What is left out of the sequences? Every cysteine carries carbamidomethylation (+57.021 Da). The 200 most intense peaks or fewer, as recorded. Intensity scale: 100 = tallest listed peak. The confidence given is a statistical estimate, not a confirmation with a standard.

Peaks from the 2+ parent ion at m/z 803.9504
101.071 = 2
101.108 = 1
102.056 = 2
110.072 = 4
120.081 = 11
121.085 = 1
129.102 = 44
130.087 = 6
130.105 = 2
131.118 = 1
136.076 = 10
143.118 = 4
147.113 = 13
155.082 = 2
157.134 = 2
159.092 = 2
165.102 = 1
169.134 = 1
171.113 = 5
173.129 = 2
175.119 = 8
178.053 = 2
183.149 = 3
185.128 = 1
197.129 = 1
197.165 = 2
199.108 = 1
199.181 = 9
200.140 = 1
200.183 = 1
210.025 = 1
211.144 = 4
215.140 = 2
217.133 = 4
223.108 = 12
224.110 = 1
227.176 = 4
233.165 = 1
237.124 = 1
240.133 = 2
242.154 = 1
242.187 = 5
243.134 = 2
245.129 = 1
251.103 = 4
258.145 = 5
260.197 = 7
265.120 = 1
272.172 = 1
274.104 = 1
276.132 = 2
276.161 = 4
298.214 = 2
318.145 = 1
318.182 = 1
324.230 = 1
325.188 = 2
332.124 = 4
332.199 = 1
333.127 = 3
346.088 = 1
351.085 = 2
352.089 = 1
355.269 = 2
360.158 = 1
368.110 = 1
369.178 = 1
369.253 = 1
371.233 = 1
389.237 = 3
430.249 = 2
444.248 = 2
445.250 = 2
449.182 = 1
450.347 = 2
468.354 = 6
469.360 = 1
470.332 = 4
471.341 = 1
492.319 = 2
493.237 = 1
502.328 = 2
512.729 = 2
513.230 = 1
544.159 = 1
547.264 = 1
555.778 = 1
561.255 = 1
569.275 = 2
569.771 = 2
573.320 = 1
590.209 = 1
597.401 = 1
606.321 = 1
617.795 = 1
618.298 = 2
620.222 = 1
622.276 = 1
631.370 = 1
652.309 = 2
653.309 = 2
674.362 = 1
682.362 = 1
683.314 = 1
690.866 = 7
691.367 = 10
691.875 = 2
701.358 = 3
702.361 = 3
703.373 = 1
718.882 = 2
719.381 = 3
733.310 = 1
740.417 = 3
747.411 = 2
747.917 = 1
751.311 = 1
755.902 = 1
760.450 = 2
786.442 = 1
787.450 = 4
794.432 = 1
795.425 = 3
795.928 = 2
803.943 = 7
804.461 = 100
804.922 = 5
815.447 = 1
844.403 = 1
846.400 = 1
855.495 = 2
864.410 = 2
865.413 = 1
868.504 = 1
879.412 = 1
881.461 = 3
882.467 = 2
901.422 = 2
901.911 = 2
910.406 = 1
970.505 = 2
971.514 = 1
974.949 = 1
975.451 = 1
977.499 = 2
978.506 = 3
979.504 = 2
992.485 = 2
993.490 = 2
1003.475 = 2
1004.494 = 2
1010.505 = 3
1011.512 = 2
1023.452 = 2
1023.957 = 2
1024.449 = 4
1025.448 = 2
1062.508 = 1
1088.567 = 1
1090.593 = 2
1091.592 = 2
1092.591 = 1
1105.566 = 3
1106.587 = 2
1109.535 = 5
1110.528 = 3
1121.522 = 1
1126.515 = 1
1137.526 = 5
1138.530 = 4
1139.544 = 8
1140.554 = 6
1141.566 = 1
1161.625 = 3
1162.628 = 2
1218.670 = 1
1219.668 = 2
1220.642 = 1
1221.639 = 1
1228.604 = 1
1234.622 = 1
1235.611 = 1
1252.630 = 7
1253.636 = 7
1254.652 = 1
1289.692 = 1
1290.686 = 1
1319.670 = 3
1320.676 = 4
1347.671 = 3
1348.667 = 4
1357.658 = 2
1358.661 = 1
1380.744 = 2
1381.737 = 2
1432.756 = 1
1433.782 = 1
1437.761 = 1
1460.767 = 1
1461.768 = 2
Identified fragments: y1 = 147.113; y3 = 389.237; y4 = 502.328; y5 = 631.370; y6 = 794.432; y7 = 881.461; y8 = 1010.505; y9 = 1139.544; y10 = 1252.630; y11 = 1380.744; y11++ = 690.866; y12++ = 747.411; b2 = 227.176; b3 = 355.269; b4 = 468.354; b5 = 597.401; b9 = 1105.566; b10 = 1218.670; b12 = 1460.767; y1-H2O = 129.102; y1-NH3 = 130.087; y2-H2O = 258.145; y3-H2O = 371.233; y8-H2O = 992.485; y9-H2O = 1121.522; y10-H2O = 1234.622; y10-NH3++ = 618.298; y11-NH3++ = 682.362; b4-H2O = 450.347; b9-NH3 = 1088.567; a2 = 199.181; parent-NH3++ = 795.425; immonium K = 101.108; immonium E = 102.056; immonium Y = 136.076; y1-H2O iso1 = 130.105; a2 iso1 = 200.183; b4 iso1 = 469.360; y11++ iso1 = 691.367; y11++ iso2 = 691.875; y12++ iso1 = 747.917; parent-NH3++ iso1 = 795.928; y7 iso1 = 882.467; y8-H2O iso1 = 993.490; y8 iso1 = 1011.512; y9 iso1 = 1140.554; y9 iso2 = 1141.566; y10 iso1 = 1253.636; y11 iso1 = 1381.737; b12 iso1 = 1461.768
Putative peptide: LLKLEESYELIEK
Est. probability: 99%
Alternatives: none
Calculated monoisotopic mass: 1605.8865 Da; Explained intensity: 33%; Bonds covered: 11 of 12; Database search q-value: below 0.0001; Protein: Phospholipid-transporting ATPase IA (Atp8a1, P70704); Species: Mus musculus; Stretches of unproven order: I11-E12

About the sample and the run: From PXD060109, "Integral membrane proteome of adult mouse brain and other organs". In terms of species, the sample is from Mus musculus. The sample: genotype: wild type; material: forebrain; extract: integral membrane fraction (carbonate-extracted); time: adult. The digestion used trypsin.